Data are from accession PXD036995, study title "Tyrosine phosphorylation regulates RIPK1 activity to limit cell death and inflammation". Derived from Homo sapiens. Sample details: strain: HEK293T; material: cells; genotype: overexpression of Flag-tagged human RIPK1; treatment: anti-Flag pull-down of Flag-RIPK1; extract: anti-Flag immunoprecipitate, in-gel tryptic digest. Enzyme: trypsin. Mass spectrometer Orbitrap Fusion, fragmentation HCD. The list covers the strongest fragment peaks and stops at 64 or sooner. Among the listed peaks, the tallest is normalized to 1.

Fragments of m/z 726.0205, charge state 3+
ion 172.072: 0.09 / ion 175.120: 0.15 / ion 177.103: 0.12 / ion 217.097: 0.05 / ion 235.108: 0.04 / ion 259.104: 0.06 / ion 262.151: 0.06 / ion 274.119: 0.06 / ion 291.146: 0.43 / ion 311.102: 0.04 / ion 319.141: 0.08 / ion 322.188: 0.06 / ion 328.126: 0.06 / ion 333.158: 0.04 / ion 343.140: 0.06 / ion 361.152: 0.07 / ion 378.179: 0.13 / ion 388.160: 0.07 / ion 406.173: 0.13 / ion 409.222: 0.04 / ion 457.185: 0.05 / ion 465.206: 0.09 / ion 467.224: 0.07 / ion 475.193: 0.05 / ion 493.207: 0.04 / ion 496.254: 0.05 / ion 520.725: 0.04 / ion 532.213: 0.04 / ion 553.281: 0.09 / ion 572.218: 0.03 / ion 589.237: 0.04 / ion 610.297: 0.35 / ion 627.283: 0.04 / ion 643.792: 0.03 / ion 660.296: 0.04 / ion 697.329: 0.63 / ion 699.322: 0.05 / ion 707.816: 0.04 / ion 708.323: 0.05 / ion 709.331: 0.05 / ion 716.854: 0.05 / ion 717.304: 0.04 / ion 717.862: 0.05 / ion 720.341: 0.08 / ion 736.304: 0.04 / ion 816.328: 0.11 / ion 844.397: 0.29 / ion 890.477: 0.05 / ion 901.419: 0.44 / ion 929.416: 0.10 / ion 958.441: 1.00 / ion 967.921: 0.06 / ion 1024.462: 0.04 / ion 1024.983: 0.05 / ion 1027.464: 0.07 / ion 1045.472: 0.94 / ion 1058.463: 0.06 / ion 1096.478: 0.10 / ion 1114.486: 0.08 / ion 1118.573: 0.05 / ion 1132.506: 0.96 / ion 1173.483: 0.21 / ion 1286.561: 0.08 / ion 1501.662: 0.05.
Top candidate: KLGFTQSQIDEID[Dehydrated]HDYER (about even) / KLGFTQSQIDEIDHD[Dehydrated]YER (about even)
Positional isomers that this scan does not fully resolve.
Protein: Receptor-interacting serine/threonine-protein kinase 1 (RIPK1, Q13546)
Position in protein: 604-621
Precursor neutral mass: 2175.040 Da
Explained peaks (first sequence): y(9) at 1173.483; y(1) at 175.120; y(6) at 816.328; y(7) at 929.416; y(7)^2 at 465.206; y(10) at 1286.561; parent-17^3 at 720.341; y(3) at 467.224; y(16)^2 at 967.921; y(8) at 1058.463; y(12) at 1501.662; y(11)^2+i at 708.323; b(8) at 890.477; b(10) at 1118.573; y(17)^2 at 1024.462; y(11)^2 at 707.816; y(8)-18^2 at 520.725; y(10)^2 at 643.792